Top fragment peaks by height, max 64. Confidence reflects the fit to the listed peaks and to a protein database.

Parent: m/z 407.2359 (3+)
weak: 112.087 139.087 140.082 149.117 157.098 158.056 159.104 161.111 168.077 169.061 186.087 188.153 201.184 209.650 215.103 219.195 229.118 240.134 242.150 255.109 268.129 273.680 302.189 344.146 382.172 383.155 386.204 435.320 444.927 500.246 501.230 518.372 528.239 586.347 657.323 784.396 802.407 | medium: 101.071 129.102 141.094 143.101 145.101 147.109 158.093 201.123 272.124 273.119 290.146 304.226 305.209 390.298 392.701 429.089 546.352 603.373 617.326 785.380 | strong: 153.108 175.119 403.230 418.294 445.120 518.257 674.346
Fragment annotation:
101.07,imm Q
112.09,imm R-NH3
129.10,internal-GV-CO
157.10,internal-GV
158.09,y1-NH3
175.12,y1
186.09,internal-QG
201.12,internal-DL-CO
215.10,internal-VD
229.12,internal-DL
272.12,internal-GVD
273.12,y2-NH3
290.15,y2
305.21,intact tag
344.15,internal-DLD
386.20,y3-NH3
390.30,a1
392.70,y7-H2O 2+
403.23,y3
418.29,b1
500.25,y4-H2O
501.23,y4-NH3
518.26,y4
546.35,b2
586.35,b3-NH3
603.37,b3
617.33,y5
657.32,y6-NH3
674.35,y6
784.40,y7-H2O
785.38,y7-NH3
802.41,y7
Proposed peptide: (+304.21)-LQGVDLDR
Confidence in the match: 99%
Chemical formula: C45[13C]7H90N15[15N]O17
Calculated monoisotopic mass: 1218.6875 Da
Precursor error: -1.3 ppm
Explained intensity: 70%
Backbone bonds with an ion: 7 of 7
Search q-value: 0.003
Protein: DNA repair protein RAD50 (Rad50, Q9JIL8)
Protein positions: 816-823
Order not fixed by the main ion series: none

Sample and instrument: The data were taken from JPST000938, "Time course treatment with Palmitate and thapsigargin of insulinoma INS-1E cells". Taxonomy: Rattus rattus. The sample: material: INS-1E insulinoma cells; strain: INS-1E. Proteins were cut into peptides with trypsin. The measurements used LTQ Orbitrap Velos as the mass spectrometer and HCD for fragmentation.